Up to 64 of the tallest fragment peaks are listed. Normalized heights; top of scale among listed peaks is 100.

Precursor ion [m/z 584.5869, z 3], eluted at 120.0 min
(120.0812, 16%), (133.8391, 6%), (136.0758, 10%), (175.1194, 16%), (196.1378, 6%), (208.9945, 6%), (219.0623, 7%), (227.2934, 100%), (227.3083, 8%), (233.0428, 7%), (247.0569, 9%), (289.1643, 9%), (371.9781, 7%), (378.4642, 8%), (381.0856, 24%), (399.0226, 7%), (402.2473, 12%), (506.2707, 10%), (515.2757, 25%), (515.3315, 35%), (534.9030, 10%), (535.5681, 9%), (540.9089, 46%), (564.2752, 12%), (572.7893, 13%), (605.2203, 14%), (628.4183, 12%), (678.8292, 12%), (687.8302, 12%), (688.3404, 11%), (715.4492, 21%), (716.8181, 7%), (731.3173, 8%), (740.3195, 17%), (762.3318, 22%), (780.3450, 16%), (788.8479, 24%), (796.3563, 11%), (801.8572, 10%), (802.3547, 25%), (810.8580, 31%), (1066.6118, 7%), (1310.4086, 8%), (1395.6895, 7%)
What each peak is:
| m/z | ion |
|---|---|
| 136.0758 | imm Y |
| 175.1194 | y1 |
| 289.1643 | y2 |
| 402.2473 | y3 |
| 515.3315 | y4 |
| 540.9089 | y13(3+) |
| 564.2752 | y9-17(2+) |
| 572.7893 | y9(2+) |
| 628.4183 | y5 |
| 678.8292 | y11-18(2+) |
| 687.8302 | y11(2+) |
| 715.4492 | y6 |
| 762.3318 | y12(2+) |
| 801.8572 | y13-18(2+) |
| 802.3547 | y13-17(2+) |
| 810.8580 | y13(2+) |
ID: MPC(+45.99)TEDYLSLILNR, carrying a calcium ion in place of two protons (+37.947 Da) at an undetermined site
Probability: 90%
Protein: Albumin (ALB, P02769) | Location: 469-482

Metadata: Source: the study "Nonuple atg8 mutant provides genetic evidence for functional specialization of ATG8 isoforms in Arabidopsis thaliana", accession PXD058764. The biological source of the sample is Arabidopsis thaliana. Seedlings in ½ MS or nitrogen-free ½ MS overnight, 50 µM biotin 1 h; streptavidin pull-down, on-bead trypsin digestion; nanoLC C18 120 min gradient, Orbitrap Exploris 480 DDA with FAIMS (CV −45/−60/−75 V). Experimental condition: strain: Col-0; material: seedlings, 7-day-old; extract: streptavidin pull-down of biotinylated proteins, on-bead trypsin digest. The digesting enzyme was trypsin. Peptides were fragmented with HCD and the spectra were recorded on Orbitrap Exploris 480.